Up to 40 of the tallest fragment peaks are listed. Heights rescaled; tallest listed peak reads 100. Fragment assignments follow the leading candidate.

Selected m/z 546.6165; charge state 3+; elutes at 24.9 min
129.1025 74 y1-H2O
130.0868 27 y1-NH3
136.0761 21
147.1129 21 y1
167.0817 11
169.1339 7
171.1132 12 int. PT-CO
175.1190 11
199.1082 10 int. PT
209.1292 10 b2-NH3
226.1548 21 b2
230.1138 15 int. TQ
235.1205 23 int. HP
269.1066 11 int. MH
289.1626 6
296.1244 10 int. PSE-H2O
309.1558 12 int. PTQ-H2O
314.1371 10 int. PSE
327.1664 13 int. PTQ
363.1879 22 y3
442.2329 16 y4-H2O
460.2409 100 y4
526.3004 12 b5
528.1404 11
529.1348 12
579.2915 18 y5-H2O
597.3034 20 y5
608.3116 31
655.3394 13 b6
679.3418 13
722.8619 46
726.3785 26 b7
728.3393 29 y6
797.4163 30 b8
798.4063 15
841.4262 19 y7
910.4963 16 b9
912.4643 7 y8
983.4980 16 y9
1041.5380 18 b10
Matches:
1) KPTQAEAALMHPSEK 0.99
Modified residues: none
Backbone bonds with an ion: 10 of 14
Source protein: Clathrin heavy chain (BN1205_084360, B9PTE8)

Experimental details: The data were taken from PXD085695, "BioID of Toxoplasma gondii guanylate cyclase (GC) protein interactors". The material is from Toxoplasma gondii RH. Recorded for this sample: strain: RH; material: tachyzoites (purified from human foreskin fibroblasts); treatment: biotin 160 µM; time: 18 h; medium: D10 medium on human foreskin fibroblasts; extract: streptavidin pull-down of biotinylated proteins, on-bead trypsin digest. Protease for the digest: trypsin. MS used: Q Exactive.